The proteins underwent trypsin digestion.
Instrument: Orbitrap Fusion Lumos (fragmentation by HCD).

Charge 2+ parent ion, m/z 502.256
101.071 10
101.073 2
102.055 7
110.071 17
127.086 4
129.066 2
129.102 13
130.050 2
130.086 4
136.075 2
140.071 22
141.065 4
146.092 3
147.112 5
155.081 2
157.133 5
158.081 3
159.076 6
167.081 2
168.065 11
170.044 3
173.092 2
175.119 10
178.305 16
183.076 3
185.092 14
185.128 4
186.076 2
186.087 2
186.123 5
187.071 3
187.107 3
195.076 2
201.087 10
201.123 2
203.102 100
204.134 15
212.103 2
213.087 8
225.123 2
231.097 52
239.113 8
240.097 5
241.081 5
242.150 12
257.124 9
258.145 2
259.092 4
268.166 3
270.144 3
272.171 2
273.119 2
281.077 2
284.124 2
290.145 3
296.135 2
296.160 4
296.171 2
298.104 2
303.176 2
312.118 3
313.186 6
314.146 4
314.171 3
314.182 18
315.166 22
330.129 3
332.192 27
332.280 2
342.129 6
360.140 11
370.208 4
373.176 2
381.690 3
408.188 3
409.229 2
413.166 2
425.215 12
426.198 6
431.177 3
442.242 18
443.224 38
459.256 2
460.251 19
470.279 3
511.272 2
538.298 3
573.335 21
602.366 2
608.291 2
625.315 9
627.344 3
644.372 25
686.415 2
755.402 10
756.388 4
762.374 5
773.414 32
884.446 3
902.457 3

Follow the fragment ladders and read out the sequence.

Taking the precursor at m/z 502.256 with its charge of 2+, we get a neutral mass of 1002.497 Da.

From the C-terminus, the y series, with water plus one proton (19.018) as its origin:
y1 147.112: +128.094 = K
y2 204.134: +57.022 = G
y3 332.192: +128.058 = Q
y4 460.251: +128.059 = Q
y5 573.335: +113.084 = L/I
y6 644.372: +71.037 = A
y7 773.414: +129.042 = E
y8 902.457: +129.043 = E
Difference between MH+ and the last y ion: 101.05 = T

b series read N-terminus first; origin at a proton (1.007):
b2 231.097: +230.090 = perhaps E + T, or M + V (order unknown)
b3 360.140: +129.043 = E
b4 431.177: +71.037 = A

TEEAIQQGK, calculated mass 1002.498 Da, is the peptide that was matched. The masses do not tell L from I, so that choice is not read from the ladders.

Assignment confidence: almost certain, 99%
Peaks accounted for:
m/z 101.071: imm(Q)
m/z 102.055: imm(E)
m/z 129.102: y1-18
m/z 130.086: y1-17
m/z 147.112: y1
m/z 157.133: internal AI-28
m/z 173.092: internal EA-28
m/z 183.076: internal EA-18
m/z 185.128: internal AI
m/z 186.087: internal QG
m/z 186.123: y2-18
m/z 187.107: y2-17
m/z 201.087: internal EA
m/z 203.102: a2
m/z 204.134: y2
m/z 213.087: b2-18
m/z 231.097: b2
m/z 241.081: internal EE-18
m/z 242.150: internal IQ
m/z 257.124: internal QQ
m/z 259.092: internal EE
m/z 296.160: internal EAI-18
m/z 312.118: internal EEA-18
m/z 313.186: internal AIQ
m/z 314.146: internal QQG
m/z 314.171: internal EAI
m/z 314.182: y3-18
m/z 315.166: y3-17
m/z 330.129: internal EEA
m/z 332.192: y3
m/z 342.129: b3-18
m/z 360.140: b3
m/z 370.208: internal IQQ
m/z 413.166: b4-18
m/z 431.177: b4
m/z 442.242: y4-18
m/z 443.224: y4-17
m/z 460.251: y4
m/z 573.335: y5
m/z 627.344: y6-17
m/z 644.372: y6
m/z 755.402: y7-18
m/z 756.388: y7-17
m/z 773.414: y7
m/z 884.446: y8-18
m/z 902.457: y8